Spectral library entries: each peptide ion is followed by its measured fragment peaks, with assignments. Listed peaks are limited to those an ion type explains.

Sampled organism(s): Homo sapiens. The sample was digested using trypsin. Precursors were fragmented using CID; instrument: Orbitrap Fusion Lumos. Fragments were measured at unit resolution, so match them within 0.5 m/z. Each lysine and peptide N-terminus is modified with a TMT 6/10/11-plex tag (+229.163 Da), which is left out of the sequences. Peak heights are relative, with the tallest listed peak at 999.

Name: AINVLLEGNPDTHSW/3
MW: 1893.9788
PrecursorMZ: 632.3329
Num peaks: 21
314.21 148 b4^2 or y5-H2O^2
414.30 107 b2
427.27 999 b6^2
428.72 143 y7^2
491.78 808 b7^2
521.79 139 y9^2
528.20 256 b3
578.25 322 y10^2
733.91 75 b12^2
740.35 863 b5
742.20 750 y6
743.23 151 y6 M+1
802.37 121 b13^2
846.05 478 b14^2
853.39 259 b6
856.28 223 y7
913.29 503 y8
914.27 145 y8 M+1
1025.26 90 y9-NH3
1042.18 187 y9
1155.30 106 y10
P(correct): 0.99

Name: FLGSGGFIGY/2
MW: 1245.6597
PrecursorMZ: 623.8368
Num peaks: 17
239.21 256 y2
352.12 222 y3
490.22 180 b2
519.24 112 a3
556.10 65 y5
606.04 475 a4
613.21 64 y6
614.84 792 prec-H2O^2
691.18 53 b5
748.22 163 b6
757.25 53 y8
895.29 999 b7
896.33 299 b7 M+1
1008.32 669 b8
1009.35 269 b8 M+1
1065.32 162 b9
1066.34 94 b9 M+1
P(correct): 0.99